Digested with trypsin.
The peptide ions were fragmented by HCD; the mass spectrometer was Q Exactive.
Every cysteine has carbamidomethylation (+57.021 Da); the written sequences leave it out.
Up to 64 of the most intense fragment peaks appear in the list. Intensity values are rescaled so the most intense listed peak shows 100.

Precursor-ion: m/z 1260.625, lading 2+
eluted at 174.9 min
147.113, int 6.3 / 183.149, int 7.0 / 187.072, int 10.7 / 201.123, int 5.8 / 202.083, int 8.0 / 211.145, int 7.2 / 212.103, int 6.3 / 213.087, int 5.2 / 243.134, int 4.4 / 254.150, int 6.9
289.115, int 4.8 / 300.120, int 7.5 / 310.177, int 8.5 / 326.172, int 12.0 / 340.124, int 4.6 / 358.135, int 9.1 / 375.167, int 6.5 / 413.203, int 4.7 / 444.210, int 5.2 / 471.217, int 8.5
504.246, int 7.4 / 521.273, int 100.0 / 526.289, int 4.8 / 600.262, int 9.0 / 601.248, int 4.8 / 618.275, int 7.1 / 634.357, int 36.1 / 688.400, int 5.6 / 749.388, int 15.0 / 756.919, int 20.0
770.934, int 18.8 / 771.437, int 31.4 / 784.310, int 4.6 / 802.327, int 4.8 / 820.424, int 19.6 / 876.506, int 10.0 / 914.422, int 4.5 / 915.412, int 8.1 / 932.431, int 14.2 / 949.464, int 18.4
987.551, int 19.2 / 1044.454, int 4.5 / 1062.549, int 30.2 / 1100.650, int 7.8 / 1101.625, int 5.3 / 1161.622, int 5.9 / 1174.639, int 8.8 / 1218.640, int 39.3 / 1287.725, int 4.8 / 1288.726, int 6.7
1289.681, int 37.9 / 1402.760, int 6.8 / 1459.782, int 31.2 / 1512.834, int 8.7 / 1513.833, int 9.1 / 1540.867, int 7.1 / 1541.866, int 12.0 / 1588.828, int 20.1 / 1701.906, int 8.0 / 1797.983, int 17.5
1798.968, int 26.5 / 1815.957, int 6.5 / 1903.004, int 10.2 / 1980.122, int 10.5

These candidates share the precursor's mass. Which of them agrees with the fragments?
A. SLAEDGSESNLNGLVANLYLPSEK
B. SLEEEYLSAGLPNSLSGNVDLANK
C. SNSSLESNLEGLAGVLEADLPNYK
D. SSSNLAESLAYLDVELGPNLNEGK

Candidate C: SNSSLESNLEGLAGVLEADLPNYK.

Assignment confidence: high, 99%
Fragment ions: y1 = 147.113; internal LP-CO = 183.149; internal EG = 187.072; internal SL = 201.123; b2 = 202.083; internal LP = 211.145; internal PN = 212.103; internal LE = 243.134; b3 = 289.115; y2 = 310.177; internal DLP = 326.172; b4-H2O = 358.135; internal PNY = 375.167; internal LESN = 444.210; b5-H2O = 471.217; y4-NH3 = 504.246; y4 = 521.273; b6-H2O = 600.262; b6-NH3 = 601.248; b6 = 618.275; y5 = 634.357; y6 = 749.388; b8-NH3 = 802.327; y7 = 820.424; b9-H2O = 914.422; b9-NH3 = 915.412; b9 = 932.431; y8 = 949.464; b10-NH3 = 1044.454; y9 = 1062.549; y10 = 1161.622; y11 = 1218.640; y12 = 1289.681; y13 = 1402.760; y14 = 1459.782; y15 = 1588.828; y16 = 1701.906; y17 = 1815.957